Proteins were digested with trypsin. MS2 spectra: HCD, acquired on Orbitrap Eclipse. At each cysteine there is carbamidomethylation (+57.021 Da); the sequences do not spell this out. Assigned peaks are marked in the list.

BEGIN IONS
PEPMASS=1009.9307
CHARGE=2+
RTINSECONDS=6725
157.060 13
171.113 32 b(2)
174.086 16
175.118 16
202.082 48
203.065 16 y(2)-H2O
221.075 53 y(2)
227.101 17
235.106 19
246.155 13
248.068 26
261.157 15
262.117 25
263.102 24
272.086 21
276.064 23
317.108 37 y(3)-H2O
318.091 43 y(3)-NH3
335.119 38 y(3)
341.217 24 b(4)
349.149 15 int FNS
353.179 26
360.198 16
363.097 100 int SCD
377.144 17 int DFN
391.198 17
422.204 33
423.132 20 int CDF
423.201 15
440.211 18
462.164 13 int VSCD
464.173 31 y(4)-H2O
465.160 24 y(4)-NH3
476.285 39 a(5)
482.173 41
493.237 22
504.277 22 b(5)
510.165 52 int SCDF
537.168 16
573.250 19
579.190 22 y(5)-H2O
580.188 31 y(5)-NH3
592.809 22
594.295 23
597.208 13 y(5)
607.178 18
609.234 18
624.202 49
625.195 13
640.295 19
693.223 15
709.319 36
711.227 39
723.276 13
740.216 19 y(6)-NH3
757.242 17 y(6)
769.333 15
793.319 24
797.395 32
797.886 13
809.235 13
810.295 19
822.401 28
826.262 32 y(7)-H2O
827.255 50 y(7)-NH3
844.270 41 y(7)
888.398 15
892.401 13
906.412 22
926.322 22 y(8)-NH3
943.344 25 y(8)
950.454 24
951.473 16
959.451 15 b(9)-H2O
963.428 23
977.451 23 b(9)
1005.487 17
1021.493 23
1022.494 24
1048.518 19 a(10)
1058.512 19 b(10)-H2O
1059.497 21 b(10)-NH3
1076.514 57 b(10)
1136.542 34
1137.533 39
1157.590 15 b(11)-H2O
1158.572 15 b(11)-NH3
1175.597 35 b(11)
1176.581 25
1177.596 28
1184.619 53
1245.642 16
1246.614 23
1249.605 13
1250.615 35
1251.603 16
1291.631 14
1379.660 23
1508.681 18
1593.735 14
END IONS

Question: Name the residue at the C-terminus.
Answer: That is aspartate (D).

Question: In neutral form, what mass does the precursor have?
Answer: 2017.847 Da, which is the difference m/z − 1.00728 multiplied by 2.

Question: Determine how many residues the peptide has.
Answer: The peptide is 18 residues long.

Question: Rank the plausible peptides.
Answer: GILGYTEDQVVSCDFNSD
ID confidence: high

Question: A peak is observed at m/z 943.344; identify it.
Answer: m/z 943.344 corresponds to y(8), i.e. the last 8 residues (VSCDFNSD), charge 1+.

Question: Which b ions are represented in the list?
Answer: b2, b4, b5, b9, b10 and b11.